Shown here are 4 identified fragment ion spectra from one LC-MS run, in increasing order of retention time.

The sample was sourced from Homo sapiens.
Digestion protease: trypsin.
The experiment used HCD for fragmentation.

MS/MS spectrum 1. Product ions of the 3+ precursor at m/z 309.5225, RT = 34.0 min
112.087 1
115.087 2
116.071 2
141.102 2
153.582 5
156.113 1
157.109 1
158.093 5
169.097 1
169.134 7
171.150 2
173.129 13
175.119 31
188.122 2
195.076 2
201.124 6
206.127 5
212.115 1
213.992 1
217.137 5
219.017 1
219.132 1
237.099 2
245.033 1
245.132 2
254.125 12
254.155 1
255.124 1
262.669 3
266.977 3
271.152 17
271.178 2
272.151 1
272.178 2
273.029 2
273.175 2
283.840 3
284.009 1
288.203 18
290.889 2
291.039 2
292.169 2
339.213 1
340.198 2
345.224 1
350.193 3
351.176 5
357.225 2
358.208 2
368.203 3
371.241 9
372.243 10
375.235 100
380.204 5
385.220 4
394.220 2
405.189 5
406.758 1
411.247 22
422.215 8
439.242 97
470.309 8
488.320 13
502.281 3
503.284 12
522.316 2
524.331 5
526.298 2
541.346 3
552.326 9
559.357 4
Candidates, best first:
- NRPALSLR | 99%
Mass error: -0.1 ppm; Bonds covered: 7 of 7; Protein: Very long chain fatty acid elongase 2 (ELOVL2, Q9NXB9)
Peak labels: 112.087 immonium R-NH3, 141.102 PA-CO internal, 157.109 y1-H2O+, 158.093 y1-NH3+, 169.097 PA internal, 173.129 LS-CO internal, 175.119 y1+, 188.122 y3++, 201.124 LS internal, 254.125 b2-NH3+, 271.152 b2+, 271.178 y2-NH3+, 288.203 y2+, 350.193 b3-H2O+, 351.176 b3-NH3+, 357.225 y3-H2O+, 358.208 y3-NH3+, 368.203 b3+, 375.235 y3+, 406.758 y7++, 411.247 a4+, 422.215 b4-NH3+, 439.242 b4+, 470.309 y4-H2O+, 488.320 y4+, 524.331 a5+, 541.346 y5-H2O+, 552.326 b5+, 559.357 y5+

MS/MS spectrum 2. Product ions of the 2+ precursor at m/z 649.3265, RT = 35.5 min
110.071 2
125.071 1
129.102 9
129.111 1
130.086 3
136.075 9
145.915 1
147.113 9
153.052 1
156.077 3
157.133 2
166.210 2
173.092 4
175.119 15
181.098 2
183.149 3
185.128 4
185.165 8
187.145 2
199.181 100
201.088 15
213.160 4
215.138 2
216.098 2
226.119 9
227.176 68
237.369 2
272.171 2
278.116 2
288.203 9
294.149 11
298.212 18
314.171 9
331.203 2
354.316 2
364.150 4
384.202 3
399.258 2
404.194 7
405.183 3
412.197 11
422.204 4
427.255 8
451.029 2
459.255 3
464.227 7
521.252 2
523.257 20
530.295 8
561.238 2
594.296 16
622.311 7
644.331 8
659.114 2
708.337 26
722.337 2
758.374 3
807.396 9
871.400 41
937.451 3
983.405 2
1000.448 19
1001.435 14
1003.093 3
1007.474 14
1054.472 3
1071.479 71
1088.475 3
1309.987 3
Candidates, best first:
- LLAEYNATQM[Oxidation]K | 99%
Mass error: +0.0 ppm; Bonds covered: 9 of 10; Protein: Cyclic nucleotide-gated channel alpha-3 (CNGA3, Q16281)
Peak labels: 129.102 y1-H2O+, 130.086 y1-NH3+, 136.075 immonium Y, 147.113 y1+, 157.133 LA-CO internal, 173.092 AT internal, 185.128 LA internal, 199.181 a2+, 201.088 AE internal, 227.176 b2+, 278.116 YN internal, 294.149 y2+, 298.212 b3+, 314.171 LAE internal, 364.150 AEY internal, 399.258 a4+, 404.194 y3-H2O+, 405.183 y3-NH3+, 422.204 y3+, 427.255 b4+, 459.255 y4-CH4SO+, 523.257 y4+, 530.295 y5-CH4SO+, 594.296 y5+, 708.337 y6+, 758.374 b7-NH3+, 807.396 y7-CH4SO+, 871.400 y7+, 983.405 y8-NH3+, 1000.448 y8+, 1007.474 y9-CH4SO+, 1071.479 y9+

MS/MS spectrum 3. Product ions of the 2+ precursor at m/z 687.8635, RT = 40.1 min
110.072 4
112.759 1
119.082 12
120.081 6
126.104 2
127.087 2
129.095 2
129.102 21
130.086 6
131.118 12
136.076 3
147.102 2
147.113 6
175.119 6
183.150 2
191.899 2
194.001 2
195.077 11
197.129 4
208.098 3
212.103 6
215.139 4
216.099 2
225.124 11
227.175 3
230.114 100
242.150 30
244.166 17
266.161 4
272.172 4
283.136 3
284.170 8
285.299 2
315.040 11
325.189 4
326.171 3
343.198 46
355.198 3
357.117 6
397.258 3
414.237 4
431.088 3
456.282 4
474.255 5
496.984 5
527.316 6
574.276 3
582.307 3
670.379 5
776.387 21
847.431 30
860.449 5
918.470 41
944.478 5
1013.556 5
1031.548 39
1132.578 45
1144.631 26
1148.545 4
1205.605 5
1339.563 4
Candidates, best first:
- TQILAASYELHK with an M+1 precursor | 90%
Bonds covered: 8 of 11; Protein: Spectrin beta chain, non-erythrocytic 1 (SPTBN1, Q01082)
Peak labels: 110.072 immonium H, 129.102 y1-H2O+, 130.086 y1-NH3+, 136.076 immonium Y, 147.113 y1+, 212.103 b2-H2O+, 227.175 IL internal, 230.114 b2+, 242.150 QI internal, 266.161 y2-H2O+, 284.170 y2+, 325.189 b3-H2O+, 326.171 b3-NH3+, 343.198 b3+, 397.258 y3+, 456.282 b4+, 527.316 b5+, 776.387 y6+, 847.431 y7+, 918.470 y8+, 1013.556 y9-H2O+, 1031.548 y9+, 1144.631 y10+

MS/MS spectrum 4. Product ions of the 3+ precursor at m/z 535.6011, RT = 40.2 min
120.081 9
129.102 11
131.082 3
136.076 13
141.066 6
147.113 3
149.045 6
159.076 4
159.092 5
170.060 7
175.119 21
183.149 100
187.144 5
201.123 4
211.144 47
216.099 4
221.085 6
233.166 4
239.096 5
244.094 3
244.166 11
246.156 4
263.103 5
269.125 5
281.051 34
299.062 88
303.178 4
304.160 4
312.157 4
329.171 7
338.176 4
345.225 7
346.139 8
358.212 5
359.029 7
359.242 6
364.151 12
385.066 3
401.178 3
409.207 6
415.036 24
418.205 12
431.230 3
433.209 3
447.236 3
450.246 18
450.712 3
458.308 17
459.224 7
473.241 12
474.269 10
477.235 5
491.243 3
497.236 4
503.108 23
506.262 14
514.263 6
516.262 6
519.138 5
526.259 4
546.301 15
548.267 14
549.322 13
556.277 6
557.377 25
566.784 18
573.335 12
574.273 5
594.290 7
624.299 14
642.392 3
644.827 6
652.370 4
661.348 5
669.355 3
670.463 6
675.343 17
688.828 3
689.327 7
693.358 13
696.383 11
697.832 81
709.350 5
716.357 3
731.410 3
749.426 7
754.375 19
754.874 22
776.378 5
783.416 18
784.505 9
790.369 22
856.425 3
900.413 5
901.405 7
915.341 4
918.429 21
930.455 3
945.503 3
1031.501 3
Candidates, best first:
- PLFDTIQDEKNER | 99%
Mass error: -1.7 ppm; Bonds covered: 12 of 12; Protein: Organic anion transporter 7 (SLC22A9, Q8IVM8)
Peak labels: 120.081 immonium F, 175.119 y1+, 183.149 a2+, 211.144 b2+, 216.099 QD-CO internal, 244.094 QD internal, 263.103 FD internal, 304.160 y2+, 329.171 y5-H2O++, 338.176 y5++, 346.139 FDT-H2O internal, 358.212 b3+, 364.151 FDT internal, 401.178 y3-NH3+, 418.205 y3+, 450.712 y7-H2O++, 473.241 b4+, 477.235 LFDT internal, 516.262 y8++, 546.301 y4+, 556.277 b5-H2O+, 566.784 y9++, 624.299 y10++, 669.355 b6-H2O+, 675.343 y5+, 688.828 y11-H2O++, 689.327 y11-NH3++, 697.832 y11++, 754.375 y12++, 754.874 y12++ iso1, 790.369 y6+, 900.413 y7-H2O+, 901.405 y7-NH3+, 918.429 y7+, 930.455 b8+, 1031.501 y8+